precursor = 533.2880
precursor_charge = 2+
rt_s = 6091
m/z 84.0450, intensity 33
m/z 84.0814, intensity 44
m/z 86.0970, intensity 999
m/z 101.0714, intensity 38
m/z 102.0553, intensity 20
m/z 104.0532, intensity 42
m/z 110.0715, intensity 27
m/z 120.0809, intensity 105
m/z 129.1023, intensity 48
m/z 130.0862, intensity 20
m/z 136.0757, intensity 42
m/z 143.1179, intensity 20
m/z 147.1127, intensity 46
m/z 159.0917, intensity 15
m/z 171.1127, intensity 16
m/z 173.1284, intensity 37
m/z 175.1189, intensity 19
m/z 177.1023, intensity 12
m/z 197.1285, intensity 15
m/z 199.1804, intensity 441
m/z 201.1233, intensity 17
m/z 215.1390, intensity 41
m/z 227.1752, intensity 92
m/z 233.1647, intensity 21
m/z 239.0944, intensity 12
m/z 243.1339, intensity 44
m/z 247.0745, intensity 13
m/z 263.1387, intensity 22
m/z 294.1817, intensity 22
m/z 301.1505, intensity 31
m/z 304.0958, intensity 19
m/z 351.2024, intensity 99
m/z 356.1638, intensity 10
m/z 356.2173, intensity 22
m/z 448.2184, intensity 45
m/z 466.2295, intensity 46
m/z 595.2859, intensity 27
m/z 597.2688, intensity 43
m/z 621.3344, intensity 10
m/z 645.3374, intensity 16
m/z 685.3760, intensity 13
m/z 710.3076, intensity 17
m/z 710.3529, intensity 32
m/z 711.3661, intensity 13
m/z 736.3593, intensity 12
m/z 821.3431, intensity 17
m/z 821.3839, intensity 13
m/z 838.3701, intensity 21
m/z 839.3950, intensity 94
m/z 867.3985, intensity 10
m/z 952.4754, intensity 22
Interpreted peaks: 84.0450: immonium E-H2O; 84.0814: immonium K-NH3; 86.0970: immonium L/I; 102.0553: immonium E; 104.0532: immonium M; 120.0809: immonium F; 129.1023: y1-H2O; 130.0862: y1-NH3; 147.1127: y1; 199.1804: a2; 215.1390: internal IE-CO; 227.1752: b2; 243.1339: internal IE; 247.0745: internal MD; 294.1817: y2; 304.0958: internal MDG; 351.2024: y3; 356.2173: b3; 448.2184: y4-H2O; 466.2295: y4; 597.2688: y5; 710.3529: y6; 821.3839: y7-H2O; 839.3950: y7; 952.4754: y8
Hits:
#1 IIELMDGFK [99%]
PTMs: none
Formula: C49H80N10O14S
Calculated monoisotopic mass: 1064.5576 Da
Precursor mass error: +3.6 ppm
Cleavages seen: 8 of 8
Protein match: Acetylserotonin O-methyltransferase-like (asmtl, A0A8C4EK97)
Location: 352-360
Taxon: Dicentrarchus labrax
Stretches of unproven order: none

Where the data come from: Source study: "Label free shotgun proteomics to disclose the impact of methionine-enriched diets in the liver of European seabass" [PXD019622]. Organism(s): Dicentrarchus labrax. Conditions of this sample: material: liver; time: 85 days of feeding. The proteins had been digested by trypsin. The peptides were measured on Q Exactive.